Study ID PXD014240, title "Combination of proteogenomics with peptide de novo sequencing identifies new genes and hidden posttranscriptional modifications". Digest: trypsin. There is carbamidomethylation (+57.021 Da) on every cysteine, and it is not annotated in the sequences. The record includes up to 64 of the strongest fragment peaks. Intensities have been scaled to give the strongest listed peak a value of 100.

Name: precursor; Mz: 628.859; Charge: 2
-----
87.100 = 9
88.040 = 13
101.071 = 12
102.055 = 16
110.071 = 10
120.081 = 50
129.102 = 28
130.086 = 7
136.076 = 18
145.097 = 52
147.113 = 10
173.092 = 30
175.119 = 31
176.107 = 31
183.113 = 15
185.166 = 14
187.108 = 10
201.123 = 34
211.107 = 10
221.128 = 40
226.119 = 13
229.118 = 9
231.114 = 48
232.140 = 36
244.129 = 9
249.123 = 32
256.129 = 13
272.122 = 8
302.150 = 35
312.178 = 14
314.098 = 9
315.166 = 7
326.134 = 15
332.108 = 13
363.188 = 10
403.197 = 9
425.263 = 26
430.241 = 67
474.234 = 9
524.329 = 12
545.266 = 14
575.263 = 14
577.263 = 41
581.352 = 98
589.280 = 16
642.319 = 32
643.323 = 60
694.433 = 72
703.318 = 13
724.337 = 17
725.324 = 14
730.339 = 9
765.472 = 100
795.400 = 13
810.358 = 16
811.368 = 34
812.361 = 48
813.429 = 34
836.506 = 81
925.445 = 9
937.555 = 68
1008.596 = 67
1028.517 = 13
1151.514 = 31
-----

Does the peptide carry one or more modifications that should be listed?
None to report.

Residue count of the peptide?
It contains 12 residues.

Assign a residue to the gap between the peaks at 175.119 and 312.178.
Observed difference: 137.059. Matching residue: histidine (H). Residue mass: 137.059.

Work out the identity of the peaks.
765.472 y7
581.352 y5
836.506 y8
694.433 y6
937.555 y9
1008.596 y10
145.097 internal TA-CO
120.081 imm. F
231.114 b2-H2O
221.128 a2
302.150 b3-H2O
249.123 b2
175.119 y1
173.092 internal TA
425.263 y3
312.178 y2
545.266 b6-H2O
226.119 internal ATA-H2O
524.329 y4
110.071 imm. H
244.129 internal ATA
474.234 b5-H2O
403.197 b4-H2O
315.166 internal ATAA

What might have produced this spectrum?
FTATAALGVLHR
Confidence: very strong

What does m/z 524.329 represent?
At m/z 524.329 the ion is y4, which denotes the last 4 residues (VLHR), charge 1+.